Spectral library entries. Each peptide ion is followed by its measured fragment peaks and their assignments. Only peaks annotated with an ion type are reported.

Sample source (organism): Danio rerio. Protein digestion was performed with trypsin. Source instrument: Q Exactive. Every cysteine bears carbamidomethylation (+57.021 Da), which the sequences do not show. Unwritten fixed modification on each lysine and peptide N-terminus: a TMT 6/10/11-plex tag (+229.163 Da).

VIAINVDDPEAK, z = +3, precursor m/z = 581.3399
227.103 11 internal PE
230.170 54 cleaved tag
301.244 13 a1
329.238 29 b1
376.276 41 y1
442.323 38 b2
447.313 41 y2
513.361 100 b3
576.357 35 y3
626.445 38 b4
673.410 45 y4
740.486 30 b5
How sure: high

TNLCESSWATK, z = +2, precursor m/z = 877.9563
230.170 100 cleaved tag
376.276 27 y1
445.264 19 b2
477.323 31 y2
548.360 35 y3
How sure: high